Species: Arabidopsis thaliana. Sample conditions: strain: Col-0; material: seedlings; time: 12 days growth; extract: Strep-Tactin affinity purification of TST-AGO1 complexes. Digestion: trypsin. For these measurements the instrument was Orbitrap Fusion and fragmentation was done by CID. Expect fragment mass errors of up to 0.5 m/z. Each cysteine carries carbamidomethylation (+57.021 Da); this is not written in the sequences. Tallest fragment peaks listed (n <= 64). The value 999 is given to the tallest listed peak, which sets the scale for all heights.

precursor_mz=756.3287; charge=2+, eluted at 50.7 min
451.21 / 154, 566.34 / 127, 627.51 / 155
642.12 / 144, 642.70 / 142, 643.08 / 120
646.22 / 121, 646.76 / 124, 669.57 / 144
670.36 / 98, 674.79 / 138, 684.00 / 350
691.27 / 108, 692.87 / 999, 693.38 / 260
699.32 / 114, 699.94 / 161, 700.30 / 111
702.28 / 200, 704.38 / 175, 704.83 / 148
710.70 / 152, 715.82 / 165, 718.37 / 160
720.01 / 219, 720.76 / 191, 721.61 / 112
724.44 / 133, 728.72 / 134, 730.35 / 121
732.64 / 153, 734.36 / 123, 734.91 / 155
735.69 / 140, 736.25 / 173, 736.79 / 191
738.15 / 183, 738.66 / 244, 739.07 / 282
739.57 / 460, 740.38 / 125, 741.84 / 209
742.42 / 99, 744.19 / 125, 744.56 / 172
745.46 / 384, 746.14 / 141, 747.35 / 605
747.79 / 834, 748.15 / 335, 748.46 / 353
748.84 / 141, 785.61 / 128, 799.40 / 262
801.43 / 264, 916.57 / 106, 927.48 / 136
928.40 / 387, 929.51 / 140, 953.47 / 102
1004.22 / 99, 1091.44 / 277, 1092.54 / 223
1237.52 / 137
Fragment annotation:
451.21 y3+ +EFR
799.40 y6+ +CTS
928.40 y7+ +E
1091.44 y8+ +Y
566.34 b5-H2O+
747.79 prec-H2O++
929.51 y7+ M+1
1092.54 y8+ M+1
Top hit: GYSLYECTSEFR (90%)
Mods: only the fixed ones
Mass error: +2.0 ppm
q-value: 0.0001